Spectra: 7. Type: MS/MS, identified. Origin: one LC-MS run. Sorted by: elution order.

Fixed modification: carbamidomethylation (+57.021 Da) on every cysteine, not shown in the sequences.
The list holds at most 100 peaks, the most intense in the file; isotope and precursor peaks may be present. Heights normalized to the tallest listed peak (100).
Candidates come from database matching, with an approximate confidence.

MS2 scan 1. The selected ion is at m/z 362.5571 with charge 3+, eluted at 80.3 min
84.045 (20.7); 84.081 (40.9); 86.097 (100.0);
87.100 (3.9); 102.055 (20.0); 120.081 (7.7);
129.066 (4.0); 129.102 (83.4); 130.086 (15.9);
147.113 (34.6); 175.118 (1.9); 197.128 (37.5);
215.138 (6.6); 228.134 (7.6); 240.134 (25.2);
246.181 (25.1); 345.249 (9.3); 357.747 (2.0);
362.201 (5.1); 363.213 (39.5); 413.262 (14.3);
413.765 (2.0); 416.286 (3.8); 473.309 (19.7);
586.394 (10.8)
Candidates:
1) ELEKLGAVVK	firm
Labelled peaks: imm E-H2O (84.045); imm K-NH3 (84.081); imm L/I (86.097); imm L/I 13C (87.100); a1+ (102.055); int GA (129.066); y1-H2O+ (129.102); y1-NH3+ (130.086); y1+ (147.113); a2+ (215.138); int GAV (228.134); y2+ (246.181); y3+ (345.249); y7++ (357.747); y8-H2O++ (413.262); y8-H2O++ 13C (413.765); y4+ (416.286); y5+ (473.309); y6+ (586.394)

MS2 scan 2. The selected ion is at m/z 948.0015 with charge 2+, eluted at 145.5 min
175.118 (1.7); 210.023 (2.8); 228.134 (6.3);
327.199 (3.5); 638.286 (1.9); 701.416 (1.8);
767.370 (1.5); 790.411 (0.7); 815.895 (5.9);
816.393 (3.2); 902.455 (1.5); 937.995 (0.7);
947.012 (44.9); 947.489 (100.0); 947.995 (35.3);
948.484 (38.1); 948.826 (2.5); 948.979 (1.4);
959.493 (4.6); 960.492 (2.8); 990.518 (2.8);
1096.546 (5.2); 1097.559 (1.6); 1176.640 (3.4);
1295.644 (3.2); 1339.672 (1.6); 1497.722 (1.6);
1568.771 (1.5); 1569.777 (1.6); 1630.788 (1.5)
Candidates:
1) VQVAGTYSVTVTQPAAFR	good
Labelled peaks: y1+ (175.118); b2+ (228.134); b3+ (327.199); y7+ (790.411); parent++ (947.995); y9+ (990.518); y11+ (1176.640); y12+ (1339.672); y15+ (1568.771); y15+ 13C (1569.777)

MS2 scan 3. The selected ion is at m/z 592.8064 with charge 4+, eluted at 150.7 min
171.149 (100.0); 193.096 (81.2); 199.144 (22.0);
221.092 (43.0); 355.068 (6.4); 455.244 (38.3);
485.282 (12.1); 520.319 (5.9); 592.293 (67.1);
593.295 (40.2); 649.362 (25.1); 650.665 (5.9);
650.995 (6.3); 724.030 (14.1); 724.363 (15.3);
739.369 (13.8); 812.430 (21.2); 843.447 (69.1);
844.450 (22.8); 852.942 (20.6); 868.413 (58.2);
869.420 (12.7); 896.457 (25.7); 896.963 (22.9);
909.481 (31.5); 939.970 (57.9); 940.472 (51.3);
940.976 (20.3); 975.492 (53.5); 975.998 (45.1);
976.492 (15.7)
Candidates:
1) VVGYASSSLFDRKDPFNPVNR	good
Labelled peaks: a2+ (171.149); int GY-CO (193.096); b2+ (199.144); int GY (221.092); y4+ (485.282); y17+++ (650.665); y17+++ 13C (650.995); y19+++ (724.030); y19+++ 13C (724.363); y7+ (843.447); y7+ 13C (844.450); y14++ (852.942); y15++ (896.457); y15++ 13C (896.963); y16++ (939.970); y16++ 13C (940.472); y16++ 13C2 (940.976); y17++ (975.492); y17++ 13C (975.998); y17++ 13C2 (976.492)
Another precursor seems to contribute: GEIRDPAEPYEVVFR (3+, m/z 592.97): y5+ (649.362); b7+ (739.369); y6+ (812.430); b8+ (868.413); y7+ (909.481)

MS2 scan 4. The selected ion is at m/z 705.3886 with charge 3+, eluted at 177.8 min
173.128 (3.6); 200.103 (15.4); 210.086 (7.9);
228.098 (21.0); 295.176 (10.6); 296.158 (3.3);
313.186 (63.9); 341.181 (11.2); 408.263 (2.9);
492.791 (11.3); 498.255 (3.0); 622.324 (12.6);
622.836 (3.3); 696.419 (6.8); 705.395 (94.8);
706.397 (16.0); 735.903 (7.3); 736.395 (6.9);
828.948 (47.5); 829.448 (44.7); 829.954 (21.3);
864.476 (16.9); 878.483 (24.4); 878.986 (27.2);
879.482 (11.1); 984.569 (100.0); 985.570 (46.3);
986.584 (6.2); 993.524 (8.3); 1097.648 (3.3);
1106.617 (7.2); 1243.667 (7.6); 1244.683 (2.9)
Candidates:
1) GTSLVSVAGVHIEPLGVYSTK	good
Labelled peaks: b3-H2O+ (228.098); b4-H2O+ (341.181); y4+ (498.255); y14++ (735.903); y16++ (828.948); y16++ 13C (829.448); y16++ 13C2 (829.954); y8+ (864.476); y17++ (878.483); y17++ 13C (878.986); y17++ 13C2 (879.482); y9+ (993.524); y10+ (1106.617); y11+ (1243.667)

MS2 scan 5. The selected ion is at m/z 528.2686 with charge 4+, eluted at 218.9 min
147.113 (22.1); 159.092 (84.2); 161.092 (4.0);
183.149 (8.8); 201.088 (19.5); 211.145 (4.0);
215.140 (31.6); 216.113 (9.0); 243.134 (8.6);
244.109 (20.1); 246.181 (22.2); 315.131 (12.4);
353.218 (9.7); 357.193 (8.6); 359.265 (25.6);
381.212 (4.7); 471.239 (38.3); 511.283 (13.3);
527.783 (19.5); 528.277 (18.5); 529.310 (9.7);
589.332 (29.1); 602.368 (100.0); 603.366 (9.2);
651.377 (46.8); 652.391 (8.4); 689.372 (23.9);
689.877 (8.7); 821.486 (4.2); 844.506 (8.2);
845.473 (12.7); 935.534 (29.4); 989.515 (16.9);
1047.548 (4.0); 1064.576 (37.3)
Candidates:
1) NAESMSLAEIENGIATFGKK	good
Labelled peaks: y1+ (147.113); b3+ (315.131); y11++ (589.332); y6+ (651.377); y13++ (689.372); y13++ 13C (689.877); y8+ (821.486); y9+ (935.534); y19-H2O++ (989.515); y10-NH3+ (1047.548); y10+ (1064.576)

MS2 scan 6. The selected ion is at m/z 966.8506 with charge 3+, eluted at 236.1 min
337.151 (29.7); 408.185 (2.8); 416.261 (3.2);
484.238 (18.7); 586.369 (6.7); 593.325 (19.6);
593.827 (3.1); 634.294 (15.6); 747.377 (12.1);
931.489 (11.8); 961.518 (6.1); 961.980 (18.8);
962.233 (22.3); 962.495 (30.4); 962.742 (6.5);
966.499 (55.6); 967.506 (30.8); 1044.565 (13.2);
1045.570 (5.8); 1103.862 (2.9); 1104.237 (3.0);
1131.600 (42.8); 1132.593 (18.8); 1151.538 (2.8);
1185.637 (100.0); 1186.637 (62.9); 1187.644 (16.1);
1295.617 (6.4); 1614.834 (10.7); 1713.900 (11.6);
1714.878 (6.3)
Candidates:
1) RVVVTGMGMLSPLGTDVPSTWQGILAGR	good
Labelled peaks: y4+ (416.261); int PLGTD (484.238); y6+ (586.369); y11++ (593.325); y11++ 13C (593.827); b9+ (931.489); b10+ (1044.565); b10+ 13C (1045.570); b11+ (1131.600); y11+ (1185.637); y11+ 13C (1186.637); y11+ 13C2 (1187.644); b16+ (1614.834); b17+ (1713.900)

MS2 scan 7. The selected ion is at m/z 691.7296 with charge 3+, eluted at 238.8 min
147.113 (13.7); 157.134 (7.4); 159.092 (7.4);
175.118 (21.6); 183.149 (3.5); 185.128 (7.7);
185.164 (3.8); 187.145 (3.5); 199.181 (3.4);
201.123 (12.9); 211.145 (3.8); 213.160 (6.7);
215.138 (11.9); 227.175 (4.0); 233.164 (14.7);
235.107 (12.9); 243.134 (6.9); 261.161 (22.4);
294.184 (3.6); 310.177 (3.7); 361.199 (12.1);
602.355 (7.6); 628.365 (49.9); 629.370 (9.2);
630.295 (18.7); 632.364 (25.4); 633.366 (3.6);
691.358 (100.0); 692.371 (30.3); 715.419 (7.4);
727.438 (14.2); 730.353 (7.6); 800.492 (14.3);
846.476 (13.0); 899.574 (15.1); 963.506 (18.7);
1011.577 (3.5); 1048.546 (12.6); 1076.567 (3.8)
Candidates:
1) FIIVAGNAYLGNLVPELAAK	good
Labelled peaks: y1+ (147.113); y2-NH3+ (201.123); a2+ (233.164); b2+ (261.161); y6+ (628.365); y6+ 13C (629.370); b7+ (715.419); y7+ (727.438); y10+ (1011.577)

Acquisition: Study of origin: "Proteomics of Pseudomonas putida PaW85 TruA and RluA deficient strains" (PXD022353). Sample source (organism): Pseudomonas putida KT2440. Sample conditions: strain: PaW85 (KT2440 isogenic); material: whole cells; genotype: wild type; medium: M9 glucose + casamino acids; time: mid-log phase. Digestion of the proteins employed trypsin. Run on LTQ Orbitrap XL.